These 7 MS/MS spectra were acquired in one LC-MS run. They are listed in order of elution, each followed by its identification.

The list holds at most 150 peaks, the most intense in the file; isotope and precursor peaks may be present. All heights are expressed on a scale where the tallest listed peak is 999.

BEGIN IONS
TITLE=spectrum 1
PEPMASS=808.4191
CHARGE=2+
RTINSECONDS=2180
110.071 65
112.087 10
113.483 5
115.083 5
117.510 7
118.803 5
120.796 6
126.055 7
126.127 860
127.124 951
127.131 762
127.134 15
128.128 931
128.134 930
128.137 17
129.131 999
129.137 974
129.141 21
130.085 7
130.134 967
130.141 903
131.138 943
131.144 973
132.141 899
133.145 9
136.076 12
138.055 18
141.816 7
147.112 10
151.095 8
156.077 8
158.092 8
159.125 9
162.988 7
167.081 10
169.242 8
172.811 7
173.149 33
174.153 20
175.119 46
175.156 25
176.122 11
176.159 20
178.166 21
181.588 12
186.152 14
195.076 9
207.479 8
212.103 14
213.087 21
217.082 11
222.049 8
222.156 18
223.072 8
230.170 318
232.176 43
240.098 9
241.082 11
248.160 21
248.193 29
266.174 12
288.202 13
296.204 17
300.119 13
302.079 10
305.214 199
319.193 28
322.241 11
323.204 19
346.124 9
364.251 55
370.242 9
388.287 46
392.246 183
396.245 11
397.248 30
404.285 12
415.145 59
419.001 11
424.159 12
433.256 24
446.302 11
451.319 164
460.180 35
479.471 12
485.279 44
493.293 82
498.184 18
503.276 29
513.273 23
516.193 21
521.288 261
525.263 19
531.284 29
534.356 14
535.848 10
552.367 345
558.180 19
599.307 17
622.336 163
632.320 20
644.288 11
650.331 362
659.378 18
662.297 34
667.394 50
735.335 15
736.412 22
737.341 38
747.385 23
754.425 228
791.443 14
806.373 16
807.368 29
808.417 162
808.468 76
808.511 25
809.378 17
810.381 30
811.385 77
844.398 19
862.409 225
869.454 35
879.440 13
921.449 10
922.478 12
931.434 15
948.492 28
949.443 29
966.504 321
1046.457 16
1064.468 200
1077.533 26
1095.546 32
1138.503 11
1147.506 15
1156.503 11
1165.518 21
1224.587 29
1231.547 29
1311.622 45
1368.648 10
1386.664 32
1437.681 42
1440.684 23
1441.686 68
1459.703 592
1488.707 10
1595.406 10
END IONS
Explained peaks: 451.319: y1; 552.367: y2; 667.394: y3; 754.425: y4; 869.454: y5; 966.504: y6; 1095.546: y7; 1224.587: y8; 392.246: b1; 521.288: b2; 650.331: b3; 747.385: b4; 862.409: b5; 949.443: b6; 1064.468: b7; 1165.518: b8; 534.356: y2-H2O; 736.412: y4-H2O; 948.492: y6-H2O; 1077.533: y7-H2O; 503.276: b2-H2O; 632.320: b3-H2O; 844.398: b5-H2O; 931.434: b6-H2O; 1046.457: b7-H2O; 1147.506: b8-H2O; 364.251: a1; 493.293: a2; 622.336: a3; 921.449: a6; 808.417: p^2; 213.087: PD internal; 217.082: DT internal; 300.119: PDS internal; 415.145: PDSD internal; 516.193: PDSDT internal; 305.214: tag ion; 126.127: tag reporter; 127.124: tag reporter; 127.131: tag reporter; 127.134: tag reporter; 128.128: tag reporter; 128.134: tag reporter; 128.137: tag reporter; 129.131: tag reporter; 129.137: tag reporter; 129.141: tag reporter; 130.134: tag reporter; 130.141: tag reporter; 131.138: tag reporter; 131.144: tag reporter; 132.141: tag reporter; 133.145: tag reporter
Possible sequences:
- (+304.21)-SEEPDSDTK(+304.21), 99%
Calculated monoisotopic mass: 1614.8234 Da
Protein: E3 SUMO-protein ligase RanBP2 (Ranbp2, Q9ERU9)
Protein positions: 2628-2636
Precursor neutral mass: 1614.824 Da

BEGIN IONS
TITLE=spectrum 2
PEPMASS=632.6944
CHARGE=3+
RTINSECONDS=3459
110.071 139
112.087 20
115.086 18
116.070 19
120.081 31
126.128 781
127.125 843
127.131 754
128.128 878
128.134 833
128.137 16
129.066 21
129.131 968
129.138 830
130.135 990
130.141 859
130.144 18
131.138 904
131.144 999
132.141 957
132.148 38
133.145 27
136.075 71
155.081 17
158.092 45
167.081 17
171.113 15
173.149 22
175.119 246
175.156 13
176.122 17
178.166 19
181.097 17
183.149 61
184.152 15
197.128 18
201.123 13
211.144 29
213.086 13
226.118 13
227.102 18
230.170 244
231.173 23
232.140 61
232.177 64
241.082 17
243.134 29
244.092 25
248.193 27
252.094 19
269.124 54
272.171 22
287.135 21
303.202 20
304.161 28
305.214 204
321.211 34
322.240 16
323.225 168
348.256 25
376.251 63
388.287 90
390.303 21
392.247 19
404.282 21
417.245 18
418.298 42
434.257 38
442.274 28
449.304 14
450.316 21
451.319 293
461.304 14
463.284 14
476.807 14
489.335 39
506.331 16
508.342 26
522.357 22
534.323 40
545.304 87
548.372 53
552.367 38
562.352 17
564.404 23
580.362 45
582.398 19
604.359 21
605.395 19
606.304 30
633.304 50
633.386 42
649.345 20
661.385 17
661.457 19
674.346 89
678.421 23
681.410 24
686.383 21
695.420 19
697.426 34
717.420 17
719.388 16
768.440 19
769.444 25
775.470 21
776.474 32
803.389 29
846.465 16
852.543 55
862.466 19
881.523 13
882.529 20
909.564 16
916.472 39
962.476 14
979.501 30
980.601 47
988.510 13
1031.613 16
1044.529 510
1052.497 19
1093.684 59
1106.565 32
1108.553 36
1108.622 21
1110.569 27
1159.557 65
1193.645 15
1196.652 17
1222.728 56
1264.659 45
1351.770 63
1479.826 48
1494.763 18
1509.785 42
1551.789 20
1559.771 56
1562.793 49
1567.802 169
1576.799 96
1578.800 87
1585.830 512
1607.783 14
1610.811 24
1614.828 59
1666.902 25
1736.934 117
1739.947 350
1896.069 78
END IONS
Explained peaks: 175.119: y1; 304.161: y2; 417.245: y3; 545.304: y4; 674.346: y5; 803.389: y6; 916.472: y7; 1044.529: y9; 1159.557: y10; 852.543: b2; 909.564: b3; 980.601: b4; 1093.684: b5; 1222.728: b6; 1351.770: b7; 1479.826: b8; 158.092: y1-NH3; 287.135: y2-NH3; 1896.069: p; 244.092: DGA internal; 112.087: immonium R-NH3; 305.214: tag ion; 126.128: tag reporter; 127.125: tag reporter; 127.131: tag reporter; 128.128: tag reporter; 128.134: tag reporter; 128.137: tag reporter; 129.131: tag reporter; 129.138: tag reporter; 130.135: tag reporter; 130.141: tag reporter; 130.144: tag reporter; 131.138: tag reporter; 131.144: tag reporter; 132.141: tag reporter; 132.148: tag reporter; 133.145: tag reporter; 176.122: y1+i
Possible sequences:
- (+304.21)-K(+304.21)DGALEEQIER, 99%
Calculated monoisotopic mass: 1895.0609 Da
Protein: Nuclear cap-binding protein subunit 1 (Ncbp1, Q3UYV9)
Protein positions: 684-694
Precursor neutral mass: 1895.061 Da

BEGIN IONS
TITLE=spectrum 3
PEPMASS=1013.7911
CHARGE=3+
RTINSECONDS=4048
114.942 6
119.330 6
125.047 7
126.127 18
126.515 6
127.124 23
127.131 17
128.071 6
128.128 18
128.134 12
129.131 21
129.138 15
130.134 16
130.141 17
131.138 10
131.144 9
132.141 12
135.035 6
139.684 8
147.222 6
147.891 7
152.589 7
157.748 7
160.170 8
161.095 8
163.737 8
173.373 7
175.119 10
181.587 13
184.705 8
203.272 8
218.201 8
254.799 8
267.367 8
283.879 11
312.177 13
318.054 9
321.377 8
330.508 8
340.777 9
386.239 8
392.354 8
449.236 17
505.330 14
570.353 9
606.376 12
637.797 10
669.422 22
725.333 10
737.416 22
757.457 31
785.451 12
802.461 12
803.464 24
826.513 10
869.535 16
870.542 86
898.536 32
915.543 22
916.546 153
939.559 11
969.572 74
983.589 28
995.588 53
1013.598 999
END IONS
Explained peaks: 175.119: y1; 312.177: y2; 449.236: y3; 505.330: b2; 606.376: b3; 737.416: b4; 126.127: tag reporter; 127.124: tag reporter; 127.131: tag reporter; 128.128: tag reporter; 128.134: tag reporter; 129.131: tag reporter; 129.138: tag reporter; 130.134: tag reporter; 130.141: tag reporter; 131.138: tag reporter; 131.144: tag reporter; 132.141: tag reporter
Possible sequences:
- (+304.21)-SLTMVEDNEDDDEDGEELLHHHR, 90%
Calculated monoisotopic mass: 3038.3484 Da
Precursor neutral mass: 3038.351 Da

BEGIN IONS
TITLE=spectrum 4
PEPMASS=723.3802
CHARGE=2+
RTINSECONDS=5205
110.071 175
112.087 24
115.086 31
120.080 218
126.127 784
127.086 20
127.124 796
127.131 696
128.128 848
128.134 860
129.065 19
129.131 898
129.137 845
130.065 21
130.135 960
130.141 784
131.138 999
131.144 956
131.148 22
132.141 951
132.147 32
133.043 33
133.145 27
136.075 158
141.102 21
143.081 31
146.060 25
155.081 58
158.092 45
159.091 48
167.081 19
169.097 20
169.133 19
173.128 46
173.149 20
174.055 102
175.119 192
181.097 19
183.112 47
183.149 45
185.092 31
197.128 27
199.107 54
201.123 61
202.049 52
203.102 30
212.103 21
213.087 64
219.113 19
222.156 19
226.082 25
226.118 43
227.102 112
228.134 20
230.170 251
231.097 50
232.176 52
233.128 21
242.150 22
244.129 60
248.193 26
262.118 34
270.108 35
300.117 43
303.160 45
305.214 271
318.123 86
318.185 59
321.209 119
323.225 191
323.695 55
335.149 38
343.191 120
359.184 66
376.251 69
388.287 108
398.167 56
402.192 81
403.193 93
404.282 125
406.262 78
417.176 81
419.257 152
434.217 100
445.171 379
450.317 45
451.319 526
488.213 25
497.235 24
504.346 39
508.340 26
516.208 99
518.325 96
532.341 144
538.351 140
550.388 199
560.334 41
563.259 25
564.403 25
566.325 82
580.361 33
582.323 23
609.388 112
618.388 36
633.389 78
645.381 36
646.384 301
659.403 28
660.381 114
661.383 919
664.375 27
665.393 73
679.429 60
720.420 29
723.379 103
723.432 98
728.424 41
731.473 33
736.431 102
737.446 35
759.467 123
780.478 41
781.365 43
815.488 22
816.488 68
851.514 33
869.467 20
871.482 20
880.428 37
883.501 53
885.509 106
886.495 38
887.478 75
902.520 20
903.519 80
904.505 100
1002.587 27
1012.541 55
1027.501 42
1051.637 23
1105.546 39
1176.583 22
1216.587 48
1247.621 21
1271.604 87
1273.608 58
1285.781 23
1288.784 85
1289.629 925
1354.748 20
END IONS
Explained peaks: 175.119: y1; 335.149: y2; 434.217: y3; 563.259: y4; 781.365: y6; 880.428: y7; 1027.501: y8; 419.257: b1; 566.325: b2; 665.393: b3; 736.431: b4; 883.501: b5; 1012.541: b6; 158.092: y1-NH3; 318.123: y2-NH3; 723.379: p^2; 112.087: immonium R-NH3; 120.080: immonium F; 133.043: immonium C(cam); 305.214: tag ion; 126.127: tag reporter; 127.124: tag reporter; 127.131: tag reporter; 128.128: tag reporter; 128.134: tag reporter; 129.131: tag reporter; 129.137: tag reporter; 130.135: tag reporter; 130.141: tag reporter; 131.138: tag reporter; 131.144: tag reporter; 131.148: tag reporter; 132.141: tag reporter; 132.147: tag reporter; 133.145: tag reporter
Possible sequences:
- (+304.21)-NFVAFEVC(+57.02)R, 90%
Calculated monoisotopic mass: 1444.7458 Da
Protein: UDP-N-acetylhexosamine pyrophosphorylase-like protein 1 (Uap1l1, Q3TW96)
Protein positions: 394-402
Precursor neutral mass: 1444.746 Da

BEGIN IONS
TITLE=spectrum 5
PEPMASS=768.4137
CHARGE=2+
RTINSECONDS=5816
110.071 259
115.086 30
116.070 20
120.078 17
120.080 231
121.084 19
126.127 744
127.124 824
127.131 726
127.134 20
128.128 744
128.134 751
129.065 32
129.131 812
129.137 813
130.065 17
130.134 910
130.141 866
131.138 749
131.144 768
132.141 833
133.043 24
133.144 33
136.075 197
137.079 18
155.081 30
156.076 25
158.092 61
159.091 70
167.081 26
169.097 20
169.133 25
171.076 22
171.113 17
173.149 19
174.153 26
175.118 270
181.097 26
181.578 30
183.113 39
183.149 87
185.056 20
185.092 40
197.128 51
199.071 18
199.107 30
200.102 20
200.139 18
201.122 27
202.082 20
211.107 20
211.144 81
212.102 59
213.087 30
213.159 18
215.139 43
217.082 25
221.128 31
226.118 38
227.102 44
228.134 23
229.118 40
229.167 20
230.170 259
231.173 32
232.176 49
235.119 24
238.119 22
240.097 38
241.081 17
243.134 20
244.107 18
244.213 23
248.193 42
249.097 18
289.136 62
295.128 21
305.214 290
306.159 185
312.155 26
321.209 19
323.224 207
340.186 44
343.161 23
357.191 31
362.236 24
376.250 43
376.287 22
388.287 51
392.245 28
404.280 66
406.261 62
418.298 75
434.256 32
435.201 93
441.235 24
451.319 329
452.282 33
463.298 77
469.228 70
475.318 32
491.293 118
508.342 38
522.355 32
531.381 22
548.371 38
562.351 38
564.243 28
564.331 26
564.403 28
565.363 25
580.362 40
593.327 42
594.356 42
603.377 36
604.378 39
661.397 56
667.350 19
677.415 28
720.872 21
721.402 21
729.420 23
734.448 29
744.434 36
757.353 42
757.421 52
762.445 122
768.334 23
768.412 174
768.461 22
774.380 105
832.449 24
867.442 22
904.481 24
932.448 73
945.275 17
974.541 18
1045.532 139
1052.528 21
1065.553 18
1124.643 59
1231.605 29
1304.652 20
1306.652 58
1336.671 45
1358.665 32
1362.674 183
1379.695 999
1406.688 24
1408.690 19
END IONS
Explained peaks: 175.118: y1; 306.159: y2; 435.201: y3; 564.243: y4; 774.380: y6; 932.448: y8; 1045.532: y9; 491.293: b1; 604.378: b2; 661.397: b3; 762.445: b4; 158.092: y1-NH3; 289.136: y2-NH3; 757.353: y6-NH3; 744.434: b4-H2O; 463.298: a1; 734.448: a4; 768.412: p^2; 340.186: PIE internal; 441.235: TPIE internal; 469.228: PIEE internal; 159.091: immonium W; 305.214: tag ion; 126.127: tag reporter; 127.124: tag reporter; 127.131: tag reporter; 127.134: tag reporter; 128.128: tag reporter; 128.134: tag reporter; 129.131: tag reporter; 129.137: tag reporter; 130.134: tag reporter; 130.141: tag reporter; 131.138: tag reporter; 131.144: tag reporter; 132.141: tag reporter; 133.144: tag reporter
Possible sequences:
- (+304.21)-WLGTPIEEMR, 99%
Calculated monoisotopic mass: 1534.8138 Da
Protein: Poly(ADP-ribose) glycohydrolase (Parg, O88622)
Protein positions: 446-455
Precursor neutral mass: 1534.813 Da

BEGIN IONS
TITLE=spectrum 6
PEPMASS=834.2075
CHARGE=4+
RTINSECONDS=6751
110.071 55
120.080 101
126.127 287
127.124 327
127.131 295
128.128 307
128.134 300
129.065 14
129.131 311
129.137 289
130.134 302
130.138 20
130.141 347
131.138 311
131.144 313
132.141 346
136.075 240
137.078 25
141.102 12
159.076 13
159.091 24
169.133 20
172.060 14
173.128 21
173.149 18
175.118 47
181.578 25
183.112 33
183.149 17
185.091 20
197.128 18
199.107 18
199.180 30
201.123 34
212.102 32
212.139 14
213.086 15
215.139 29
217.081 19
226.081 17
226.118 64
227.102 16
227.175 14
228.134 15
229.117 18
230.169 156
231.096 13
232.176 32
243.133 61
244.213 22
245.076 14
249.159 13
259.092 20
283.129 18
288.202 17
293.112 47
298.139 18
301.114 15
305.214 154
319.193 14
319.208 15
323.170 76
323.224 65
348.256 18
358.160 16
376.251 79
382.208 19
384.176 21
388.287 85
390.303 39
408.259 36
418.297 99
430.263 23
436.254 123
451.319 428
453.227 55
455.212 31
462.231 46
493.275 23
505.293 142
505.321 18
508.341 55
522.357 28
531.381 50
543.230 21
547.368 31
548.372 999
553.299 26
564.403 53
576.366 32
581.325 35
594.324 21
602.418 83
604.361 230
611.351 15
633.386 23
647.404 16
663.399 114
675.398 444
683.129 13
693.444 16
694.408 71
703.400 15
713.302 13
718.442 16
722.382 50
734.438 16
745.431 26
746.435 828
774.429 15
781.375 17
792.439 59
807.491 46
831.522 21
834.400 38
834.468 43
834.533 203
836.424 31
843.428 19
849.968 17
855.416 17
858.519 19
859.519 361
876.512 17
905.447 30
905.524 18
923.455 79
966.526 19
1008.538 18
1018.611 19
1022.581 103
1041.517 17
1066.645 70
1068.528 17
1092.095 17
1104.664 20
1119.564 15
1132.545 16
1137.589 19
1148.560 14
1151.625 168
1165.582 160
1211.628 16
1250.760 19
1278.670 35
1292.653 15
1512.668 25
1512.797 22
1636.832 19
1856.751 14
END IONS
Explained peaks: 451.319: y1; 548.372: y2; 663.399: y3; 792.439: y4; 905.524: y5; 1018.611: y6; 1092.095: y17^2; 376.251: b1; 505.293: b2; 604.361: b3; 675.398: b4; 746.435: b5; 859.519: b6; 1022.581: b7; 1151.625: b8; 774.429: y4-H2O; 348.256: a1; 576.366: a3; 647.404: a4; 718.442: a5; 831.522: a6; 159.076: GT internal; 173.128: SL-CO internal; 183.112: SL-H2O internal; 185.091: DP-CO internal; 199.107: EP-CO internal; 199.180: LL-CO internal; 201.123: SL internal; 213.086: DP internal; 215.139: LE-CO internal; 217.081: ED-CO internal; 226.118: PQ internal; 227.102: EP internal; 227.175: LL internal; 229.117: EV internal; 243.133: LE internal; 245.076: ED internal; 293.112: YE internal; 323.170: PPQ internal; 358.160: LED internal; 436.254: PPQI internal; 455.212: LEDP internal; 493.275: PPQIG internal; 594.324: PPQIGT internal; 136.075: immonium Y; 305.214: tag ion; 126.127: tag reporter; 127.124: tag reporter; 127.131: tag reporter; 128.128: tag reporter; 128.134: tag reporter; 129.131: tag reporter; 129.137: tag reporter; 130.134: tag reporter; 130.138: tag reporter; 130.141: tag reporter; 131.138: tag reporter; 131.144: tag reporter; 132.141: tag reporter; 137.078: immonium Y+i
Possible sequences:
- (+304.21)-AEVAAIYEPPQIGTQNSLELLEDPK(+304.21), 99%
Calculated monoisotopic mass: 3332.8001 Da
Protein: Nuclear protein localization protein 4 homolog (Nploc4, P60670)
Protein positions: 268-292
Precursor neutral mass: 3332.801 Da

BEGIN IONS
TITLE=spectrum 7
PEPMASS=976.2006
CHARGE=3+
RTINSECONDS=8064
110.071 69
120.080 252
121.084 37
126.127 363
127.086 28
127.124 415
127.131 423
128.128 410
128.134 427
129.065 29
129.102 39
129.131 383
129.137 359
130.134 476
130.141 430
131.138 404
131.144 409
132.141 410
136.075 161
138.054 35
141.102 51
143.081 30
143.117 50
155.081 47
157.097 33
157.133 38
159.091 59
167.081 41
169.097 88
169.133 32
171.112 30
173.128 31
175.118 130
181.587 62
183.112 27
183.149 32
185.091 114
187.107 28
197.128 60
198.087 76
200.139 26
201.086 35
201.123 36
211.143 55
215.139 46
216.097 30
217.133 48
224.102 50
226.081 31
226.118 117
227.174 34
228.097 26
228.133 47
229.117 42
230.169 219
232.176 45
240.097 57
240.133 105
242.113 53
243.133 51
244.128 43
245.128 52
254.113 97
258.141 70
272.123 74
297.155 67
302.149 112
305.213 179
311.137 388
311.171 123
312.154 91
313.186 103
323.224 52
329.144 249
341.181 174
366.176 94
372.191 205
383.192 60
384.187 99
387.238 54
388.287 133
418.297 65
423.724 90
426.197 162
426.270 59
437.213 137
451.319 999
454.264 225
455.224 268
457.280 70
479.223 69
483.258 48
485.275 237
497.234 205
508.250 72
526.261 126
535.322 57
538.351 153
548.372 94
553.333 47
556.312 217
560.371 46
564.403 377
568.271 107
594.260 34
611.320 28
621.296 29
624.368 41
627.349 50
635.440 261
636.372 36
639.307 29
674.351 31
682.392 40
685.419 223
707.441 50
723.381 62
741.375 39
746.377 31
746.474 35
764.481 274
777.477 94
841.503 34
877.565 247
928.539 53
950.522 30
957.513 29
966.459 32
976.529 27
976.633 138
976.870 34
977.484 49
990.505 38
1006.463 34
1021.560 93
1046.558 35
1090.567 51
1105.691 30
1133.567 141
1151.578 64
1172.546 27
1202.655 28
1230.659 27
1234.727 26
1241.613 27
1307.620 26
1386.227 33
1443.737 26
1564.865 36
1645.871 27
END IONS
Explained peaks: 451.319: y1; 564.403: y2; 635.440: y3; 764.481: y4; 877.565: y5; 185.091: b2; 272.123: b3; 329.144: b4; 426.197: b5; 497.234: b6; 568.271: b7; 639.307: b8; 746.474: y4-H2O; 167.081: b2-H2O; 254.113: b3-H2O; 311.137: b4-H2O; 479.223: b6-H2O; 621.296: b8-H2O; 157.097: a2; 244.128: a3; 198.087: ASG-H2O internal; 216.097: ASG internal; 224.102: SGP-H2O internal; 226.118: GPA internal; 240.133: PAA internal; 242.113: SGP internal; 297.155: GPAA internal; 311.171: PAAA internal; 341.181: PSGV internal; 454.264: PSGVL internal; 553.333: PSGVLV internal; 305.213: tag ion; 126.127: tag reporter; 127.124: tag reporter; 127.131: tag reporter; 128.128: tag reporter; 128.134: tag reporter; 129.131: tag reporter; 129.137: tag reporter; 130.134: tag reporter; 130.141: tag reporter; 131.138: tag reporter; 131.144: tag reporter; 132.141: tag reporter
Possible sequences:
- (+42.01)-AASGPAAAAPSGVLVTC(+57.02)GLEQVLEALK(+304.21), 90%
Calculated monoisotopic mass: 2925.5806 Da
Protein: Transport and Golgi organization protein 6 homolog (Tango6, Q8C3S2)
Protein positions: 2-28
Precursor neutral mass: 2925.580 Da

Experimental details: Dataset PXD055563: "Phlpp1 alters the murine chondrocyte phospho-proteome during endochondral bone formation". Sample origin: Mus musculus. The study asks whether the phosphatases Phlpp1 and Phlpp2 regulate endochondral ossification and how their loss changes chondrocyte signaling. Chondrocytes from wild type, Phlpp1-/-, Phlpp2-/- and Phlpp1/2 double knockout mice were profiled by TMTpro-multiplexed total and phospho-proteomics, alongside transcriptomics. Sample details: material: chondrocytes; extract: total protein (unenriched); fraction: 09. The protease here was trypsin. MS used: Orbitrap Fusion Lumos.